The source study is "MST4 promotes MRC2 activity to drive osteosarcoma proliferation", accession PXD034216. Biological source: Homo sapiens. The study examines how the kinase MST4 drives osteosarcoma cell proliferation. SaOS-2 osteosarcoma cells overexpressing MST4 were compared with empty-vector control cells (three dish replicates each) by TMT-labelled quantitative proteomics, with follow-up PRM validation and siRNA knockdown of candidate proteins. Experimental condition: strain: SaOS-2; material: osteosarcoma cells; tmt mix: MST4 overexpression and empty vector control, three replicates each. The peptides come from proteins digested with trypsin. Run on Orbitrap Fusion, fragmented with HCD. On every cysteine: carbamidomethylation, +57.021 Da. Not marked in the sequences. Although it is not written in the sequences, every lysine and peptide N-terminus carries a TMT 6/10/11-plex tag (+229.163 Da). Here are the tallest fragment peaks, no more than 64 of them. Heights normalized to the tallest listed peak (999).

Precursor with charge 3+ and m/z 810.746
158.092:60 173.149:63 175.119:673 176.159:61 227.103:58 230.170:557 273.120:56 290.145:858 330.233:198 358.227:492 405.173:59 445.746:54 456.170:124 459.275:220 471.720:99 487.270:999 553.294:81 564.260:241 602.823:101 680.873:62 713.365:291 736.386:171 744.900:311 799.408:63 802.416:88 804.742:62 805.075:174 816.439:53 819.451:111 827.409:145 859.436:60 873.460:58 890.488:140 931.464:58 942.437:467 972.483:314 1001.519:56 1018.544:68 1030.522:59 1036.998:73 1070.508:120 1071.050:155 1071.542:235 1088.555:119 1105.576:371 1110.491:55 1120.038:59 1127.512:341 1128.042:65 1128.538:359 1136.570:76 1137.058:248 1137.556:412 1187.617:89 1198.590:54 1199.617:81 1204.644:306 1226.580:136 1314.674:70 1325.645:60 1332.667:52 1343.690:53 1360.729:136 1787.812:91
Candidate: QEPENDQGVVSQAGKDDR [0.99]
Molecular formula: C94[13C]8H166N28[15N]2O38
Explained intensity: 79%
Cleavages seen: 15 of 17
From protein: Death-inducer obliterator 1 (DIDO1, Q9BTC0)
Protein positions: 217-234
Neutral mass: 2429.216 Da
Fragment assignments: 487.27: b2+; 290.15: y2+; 175.12: y1+; 230.17: whole tag; 358.23: b1+; 942.44: b6+; 1105.58: y8+; 1127.51: b8+; 972.48: y16++; 744.90: y12++; 1204.64: y9+; 713.37: b4+; 459.28: a2+; 330.23: a1+; 805.08: p-NH3+++; 736.39: y12-NH3++; 1071.05: b16++; 827.41: b5+; 890.49: y6+; 1226.58: b9+; 1360.73: y11+; 456.17: internal PEND; 1088.56: y8-NH3+; 819.45: y5+; 602.82: y9++; 1187.62: y9-NH3+; 802.42: y13++; 553.29: y8++; 1037.00: y17++; 1018.54: y7+; 799.41: a5+; 804.74: p-H2O+++; 680.87: y11++; 859.44: y14++; 1325.65: b10+; 158.09: y1-NH3+; 1120.04: b17-NH3++; 405.17: y3+; 227.10: internal EP; 873.46: y6-NH3+; 1001.52: y7-NH3+; 273.12: y2-NH3+; 1110.49: b8-NH3+; 1198.59: a9+; 445.75: y6++